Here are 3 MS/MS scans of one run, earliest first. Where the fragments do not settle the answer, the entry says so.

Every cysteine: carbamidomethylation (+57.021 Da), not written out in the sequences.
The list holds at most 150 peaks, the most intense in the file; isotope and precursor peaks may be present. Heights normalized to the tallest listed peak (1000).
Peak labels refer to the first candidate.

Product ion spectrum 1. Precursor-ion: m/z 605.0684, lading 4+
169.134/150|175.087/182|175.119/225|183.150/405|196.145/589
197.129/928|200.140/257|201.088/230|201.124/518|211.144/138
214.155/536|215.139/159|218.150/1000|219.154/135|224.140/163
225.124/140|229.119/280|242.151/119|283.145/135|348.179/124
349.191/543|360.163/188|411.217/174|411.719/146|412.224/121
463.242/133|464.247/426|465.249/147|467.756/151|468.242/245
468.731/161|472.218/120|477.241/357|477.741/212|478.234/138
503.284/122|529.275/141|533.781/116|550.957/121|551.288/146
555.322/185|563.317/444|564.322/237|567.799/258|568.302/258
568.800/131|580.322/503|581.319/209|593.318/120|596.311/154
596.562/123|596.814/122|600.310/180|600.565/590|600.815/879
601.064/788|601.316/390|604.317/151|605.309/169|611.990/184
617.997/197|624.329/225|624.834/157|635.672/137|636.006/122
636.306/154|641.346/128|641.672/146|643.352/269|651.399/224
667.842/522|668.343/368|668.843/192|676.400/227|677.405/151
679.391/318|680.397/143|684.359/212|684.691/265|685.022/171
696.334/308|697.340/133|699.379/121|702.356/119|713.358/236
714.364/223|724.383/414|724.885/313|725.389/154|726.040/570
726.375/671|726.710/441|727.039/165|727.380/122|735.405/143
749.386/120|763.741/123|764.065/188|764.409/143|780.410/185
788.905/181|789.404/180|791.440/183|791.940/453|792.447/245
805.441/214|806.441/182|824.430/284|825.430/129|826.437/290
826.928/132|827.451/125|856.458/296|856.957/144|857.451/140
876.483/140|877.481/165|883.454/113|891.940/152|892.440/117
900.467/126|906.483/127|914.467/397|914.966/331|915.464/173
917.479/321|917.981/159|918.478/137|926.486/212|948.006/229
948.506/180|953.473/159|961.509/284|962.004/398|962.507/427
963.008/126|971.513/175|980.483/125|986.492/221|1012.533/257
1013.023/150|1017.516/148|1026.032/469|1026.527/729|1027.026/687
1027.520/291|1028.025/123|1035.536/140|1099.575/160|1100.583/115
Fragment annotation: none
Plausible peptides: unidentified

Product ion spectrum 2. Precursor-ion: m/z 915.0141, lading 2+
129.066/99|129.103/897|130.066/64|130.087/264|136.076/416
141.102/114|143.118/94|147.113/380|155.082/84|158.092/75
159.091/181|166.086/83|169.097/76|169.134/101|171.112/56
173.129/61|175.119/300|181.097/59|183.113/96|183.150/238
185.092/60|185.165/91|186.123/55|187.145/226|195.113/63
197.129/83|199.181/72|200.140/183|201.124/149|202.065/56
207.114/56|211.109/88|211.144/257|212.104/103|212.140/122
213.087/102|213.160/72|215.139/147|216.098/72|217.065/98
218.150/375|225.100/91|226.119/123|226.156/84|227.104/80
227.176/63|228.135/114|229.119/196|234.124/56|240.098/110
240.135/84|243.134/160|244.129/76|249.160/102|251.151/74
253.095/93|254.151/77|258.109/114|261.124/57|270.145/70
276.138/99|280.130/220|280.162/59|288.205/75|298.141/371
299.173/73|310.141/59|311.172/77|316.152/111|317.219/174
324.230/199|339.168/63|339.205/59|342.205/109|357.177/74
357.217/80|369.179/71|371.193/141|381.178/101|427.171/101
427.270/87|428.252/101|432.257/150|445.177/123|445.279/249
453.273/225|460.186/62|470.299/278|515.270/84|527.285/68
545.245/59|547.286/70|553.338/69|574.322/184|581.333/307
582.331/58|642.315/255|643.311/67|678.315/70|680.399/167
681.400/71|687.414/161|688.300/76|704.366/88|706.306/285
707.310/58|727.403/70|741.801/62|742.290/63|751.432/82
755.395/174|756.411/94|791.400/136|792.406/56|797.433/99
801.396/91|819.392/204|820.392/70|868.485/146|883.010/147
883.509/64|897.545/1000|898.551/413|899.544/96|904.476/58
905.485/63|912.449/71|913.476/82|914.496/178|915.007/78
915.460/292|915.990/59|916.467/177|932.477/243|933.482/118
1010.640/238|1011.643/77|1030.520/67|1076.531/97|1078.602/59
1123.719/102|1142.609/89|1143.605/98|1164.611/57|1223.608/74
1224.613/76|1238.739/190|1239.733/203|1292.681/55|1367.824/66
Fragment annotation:
- 147.113: y1
- 218.150: y2
- 317.219: y3
- 445.279: y4
- 574.322: y5
- 687.414: y6
- 897.545: y8
- 1010.640: y9
- 1123.719: y10
- 1238.739: y11
- 229.119: b2
- 316.152: b3
- 706.306: b6
- 819.392: b7
- 932.477: b8
- 515.270: b9++
- 1142.609: b10
- 129.103: y1-H2O
- 130.087: y1-NH3
- 200.140: y2-H2O
- 427.270: y4-H2O
- 428.252: y4-NH3
- 211.109: b2-H2O
- 298.141: b3-H2O
- 445.177: b4-H2O
- 527.285: b5-CH4SO
- 642.315: b6-CH4SO
- 688.300: b6-H2O
- 755.395: b7-CH4SO
- 868.485: b8-CH4SO
- 797.433: b14-H2O++
- 201.124: a2
- 678.315: a6
- 791.400: a7
- 883.010: prec-CH4SO++
- 915.007: prec++
- 299.173: int QVA
- 324.230: int LLP
- 339.168: int EQV-H2O
- 342.205: int DLL
- 357.177: int EQV
- 357.217: int KDL
- 371.193: int LEQ
- 453.273: int PILE
- 470.299: int KDLL
- 581.333: int PILEQ
- 680.399: int PILEQV
- 582.331: int PILEQ iso1
- 681.400: int PILEQV iso1
- 707.310: b6 iso1
- 792.406: a7 iso1
- 820.392: b7 iso1
- 883.509: prec-CH4SO++ iso1
- 898.551: y8 iso1
- 933.482: b8 iso1
- 1011.643: y9 iso1
- 1143.605: b10 iso1
- 1239.733: y11 iso1
Plausible peptides:
  [Formyl]-ISSM[Oxidation]KDLLPILEQVAK | 90%
Mass error: +6.6 ppm
Organism: Nitrospira moscoviensis
Order not fixed by the main ion series: I1-S2, M4-K5

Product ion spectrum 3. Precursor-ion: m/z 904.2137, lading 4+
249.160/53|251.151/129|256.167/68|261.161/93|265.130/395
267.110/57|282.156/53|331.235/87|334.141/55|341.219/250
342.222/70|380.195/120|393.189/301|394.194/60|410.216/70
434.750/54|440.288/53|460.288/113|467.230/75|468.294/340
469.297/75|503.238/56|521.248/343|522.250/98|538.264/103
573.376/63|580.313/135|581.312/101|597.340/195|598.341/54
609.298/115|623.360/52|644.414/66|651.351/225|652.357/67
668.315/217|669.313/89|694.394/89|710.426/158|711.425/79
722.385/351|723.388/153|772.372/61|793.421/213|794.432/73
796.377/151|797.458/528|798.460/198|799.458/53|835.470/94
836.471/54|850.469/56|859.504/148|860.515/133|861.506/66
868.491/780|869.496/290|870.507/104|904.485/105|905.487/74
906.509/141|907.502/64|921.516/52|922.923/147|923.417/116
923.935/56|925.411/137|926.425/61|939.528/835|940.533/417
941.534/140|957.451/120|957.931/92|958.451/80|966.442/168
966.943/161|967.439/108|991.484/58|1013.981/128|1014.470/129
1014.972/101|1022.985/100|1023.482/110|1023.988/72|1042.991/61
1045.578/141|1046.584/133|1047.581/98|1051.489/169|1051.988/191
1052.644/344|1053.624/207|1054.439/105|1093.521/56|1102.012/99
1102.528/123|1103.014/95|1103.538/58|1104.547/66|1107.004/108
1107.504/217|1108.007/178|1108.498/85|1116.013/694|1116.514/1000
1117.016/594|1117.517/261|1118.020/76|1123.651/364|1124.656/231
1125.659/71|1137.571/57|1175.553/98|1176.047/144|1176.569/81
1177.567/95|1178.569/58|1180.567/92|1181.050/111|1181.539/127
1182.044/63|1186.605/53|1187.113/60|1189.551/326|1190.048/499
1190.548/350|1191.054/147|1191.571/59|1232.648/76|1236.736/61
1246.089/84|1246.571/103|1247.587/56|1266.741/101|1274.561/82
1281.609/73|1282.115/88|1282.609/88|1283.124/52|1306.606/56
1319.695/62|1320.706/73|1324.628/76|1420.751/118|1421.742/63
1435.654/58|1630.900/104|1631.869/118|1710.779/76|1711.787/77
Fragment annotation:
- 331.235: y3
- 468.294: y4
- 597.340: y5
- 710.426: y6
- 797.458: y7
- 868.491: y8
- 434.750: y8++
- 939.528: y9
- 1123.651: y11
- 1236.736: y12
- 265.130: b2
- 393.189: b3
- 521.248: b4
- 668.315: b5
- 796.377: b6
- 925.411: b7
- 1274.561: b10
- 772.372: b12++
- 922.923: b14++
- 966.442: b15++
- 1022.985: b16++
- 1051.489: b17++
- 1116.013: b18++
- 1189.551: b19++
- 1246.089: b20++
- 1281.609: b21++
- 580.313: y5-NH3
- 921.516: y9-H2O
- 503.238: b4-H2O
- 957.931: b15-NH3++
- 1013.981: b16-H2O++
- 1014.470: b16-NH3++
- 1042.991: b17-NH3++
- 1107.004: b18-H2O++
- 1107.504: b18-NH3++
- 251.151: int HL
- 256.167: int ALA
- 261.161: int FL
- 267.110: int EH
- 334.141: int GEF
- 380.195: int LEH
- 467.230: int SLEH
- 394.194: b3 iso1
- 469.297: y4 iso1
- 522.250: b4 iso1
- 581.312: y5-NH3 iso1
- 598.341: y5 iso1
- 669.313: b5 iso1
- 711.425: y6 iso1
- 798.460: y7 iso1
- 799.458: y7 iso2
- 869.496: y8 iso1
- 870.507: y8 iso2
- 923.417: b14++ iso1
- 940.533: y9 iso1
- 941.534: y9 iso2
- 966.943: b15++ iso1
- 967.439: b15++ iso2
- 1014.972: b16-NH3++ iso1
- 1023.482: b16++ iso1
- 1023.988: b16++ iso2
- 1051.988: b17++ iso1
- 1108.007: b18-NH3++ iso1
- 1116.514: b18++ iso1
- 1117.016: b18++ iso2
- 1117.517: b18++ iso3
- 1124.656: y11 iso1
- 1125.659: y11 iso2
- 1190.048: b19++ iso1
- 1190.548: b19++ iso2
- 1191.054: b19++ iso3
- 1282.115: b21++ iso1
- 1282.609: b21++ iso2
Plausible peptides:
  [Formyl]-HVQQFQEEGYLRWDSLGEFLALAASLEHLAK | 85%
  another sequence or form | 15%
Mass error: +7.1 ppm
Organism: Nitrospira moscoviensis
Order not fixed by the main ion series: H1-V2, E8-Y10, L11-R12, W13-D14, L29-K31

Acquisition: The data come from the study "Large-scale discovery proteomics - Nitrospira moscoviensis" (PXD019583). The sample was prepared from Nitrospira moscoviensis. Sample conditions: strain: M-1; genome: NZ_CP011801.1; material: cells; medium: NOB mineral salts medium with nitrite; setting: membrane bioreactor, steady state; extract: membrane protein fraction (DDM solubilised). Proteins were cut into peptides with trypsin. Spectra from Q Exactive.